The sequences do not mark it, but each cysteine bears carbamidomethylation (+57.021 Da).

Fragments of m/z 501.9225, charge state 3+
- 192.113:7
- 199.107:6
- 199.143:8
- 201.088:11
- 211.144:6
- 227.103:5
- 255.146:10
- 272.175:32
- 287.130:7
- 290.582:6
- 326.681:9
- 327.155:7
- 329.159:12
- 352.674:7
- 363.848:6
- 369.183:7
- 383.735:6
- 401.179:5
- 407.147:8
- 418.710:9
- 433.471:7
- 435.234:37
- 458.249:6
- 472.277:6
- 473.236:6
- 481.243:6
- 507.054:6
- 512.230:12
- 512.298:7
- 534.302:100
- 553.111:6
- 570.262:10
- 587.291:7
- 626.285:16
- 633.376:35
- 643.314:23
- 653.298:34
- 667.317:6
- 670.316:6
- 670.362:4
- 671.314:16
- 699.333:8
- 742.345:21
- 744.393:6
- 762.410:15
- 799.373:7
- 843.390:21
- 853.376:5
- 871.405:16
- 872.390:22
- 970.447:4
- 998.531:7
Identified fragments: y2 = 272.175, y3 = 435.234, y4 = 534.302, y5 = 633.376, y6 = 762.410, b3 = 329.159, b6 = 570.262, b7 = 671.314, b8 = 742.345, b9 = 871.405, b10 = 970.447, y2-NH3 = 255.146, y6-H2O = 744.393, b7-H2O = 653.298, b7-H2O++ = 327.155, b9-H2O = 853.376, a7 = 643.314, a9 = 843.390, int. VV = 199.143, int. AE = 201.088
Candidate: N(+0.98)GRPSGTAEVVYPR - 98%
Calculated monoisotopic mass: 1502.7478 Da
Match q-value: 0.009
Order not fixed by the main ion series: N1-R3, P4-G6, P13-R14

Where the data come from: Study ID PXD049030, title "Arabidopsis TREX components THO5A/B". Sample organism: Arabidopsis thaliana. For digestion, trypsin was used. MS used: maXis.